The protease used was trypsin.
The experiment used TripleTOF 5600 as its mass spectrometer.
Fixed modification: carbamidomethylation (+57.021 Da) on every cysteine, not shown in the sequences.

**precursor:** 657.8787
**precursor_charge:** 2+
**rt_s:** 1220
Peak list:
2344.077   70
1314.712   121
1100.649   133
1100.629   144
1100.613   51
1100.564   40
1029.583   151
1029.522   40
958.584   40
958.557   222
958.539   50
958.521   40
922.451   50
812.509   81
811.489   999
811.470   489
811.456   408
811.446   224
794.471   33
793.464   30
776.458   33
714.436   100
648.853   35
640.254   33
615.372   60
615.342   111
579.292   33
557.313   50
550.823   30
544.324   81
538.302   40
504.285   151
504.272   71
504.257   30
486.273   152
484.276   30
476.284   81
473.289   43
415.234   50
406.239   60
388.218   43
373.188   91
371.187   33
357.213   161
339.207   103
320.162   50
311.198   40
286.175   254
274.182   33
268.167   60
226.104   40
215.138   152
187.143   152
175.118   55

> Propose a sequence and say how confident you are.
TLAAFPVAAAQVR (confidence 99%)

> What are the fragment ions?
y1 = 175.118, a2 = 187.143, b2 = 215.138, b3-H2O = 268.167, y2 = 274.182, b3 = 286.175, b4-H2O = 339.207, b4 = 357.213, y8²⁺ = 406.239, int(AFPV) = 415.234, y4 = 473.289, a5 = 476.284, b5-H2O = 486.273, b5 = 504.285, int(PVAAAQ) = 538.302, y5 = 544.324, y11²⁺ = 550.823, y7 = 714.436, y8 = 811.470, y9 = 958.539, y10 = 1029.583, y11 = 1100.629

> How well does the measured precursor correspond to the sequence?
The theoretical m/z is 657.8801, which gives an error of -2.1 ppm.

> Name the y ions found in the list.
y1, y2, y4, y5, y7, y8, y9, y10 and y11.